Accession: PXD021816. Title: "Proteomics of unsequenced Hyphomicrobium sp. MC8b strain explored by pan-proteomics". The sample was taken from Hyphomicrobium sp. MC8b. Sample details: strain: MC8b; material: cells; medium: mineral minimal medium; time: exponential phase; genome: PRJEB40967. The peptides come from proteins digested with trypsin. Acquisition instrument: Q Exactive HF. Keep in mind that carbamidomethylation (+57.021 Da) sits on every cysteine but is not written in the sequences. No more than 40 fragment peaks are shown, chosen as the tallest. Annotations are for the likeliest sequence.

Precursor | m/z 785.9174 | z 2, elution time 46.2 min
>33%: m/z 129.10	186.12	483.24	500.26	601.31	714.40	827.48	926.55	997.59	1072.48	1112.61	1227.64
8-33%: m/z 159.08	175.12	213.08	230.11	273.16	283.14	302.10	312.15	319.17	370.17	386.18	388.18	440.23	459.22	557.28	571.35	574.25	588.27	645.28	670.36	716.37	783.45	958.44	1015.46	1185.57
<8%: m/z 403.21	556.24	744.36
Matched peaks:
m/z 159.08: b2
m/z 175.12: y1
m/z 186.12: int GK
m/z 273.16: int SGK
m/z 302.10: int DDA
m/z 386.18: y3-NH3
m/z 388.18: int SGKD
m/z 403.21: y3
m/z 459.22: b5
m/z 483.24: y4-NH3
m/z 500.26: y4
m/z 556.24: b6-H2O
m/z 574.25: b6
m/z 601.31: y5
m/z 645.28: b7
m/z 714.40: y6
m/z 744.36: b8
m/z 827.48: y7
m/z 926.55: y8
m/z 997.59: y9
m/z 1112.61: y10
m/z 1227.64: y11
Leading candidate: ASGKDDAVLLTPPMR 0.99
Modifications: none | Elemental formula: C67H115N19O22S | Calculated monoisotopic mass: 1569.8185 Da | Precursor error: +1.1 ppm | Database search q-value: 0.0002 | Measured neutral mass: 1569.820 Da | Stretches of unproven order: A1-S2, G3-K4, P13-M14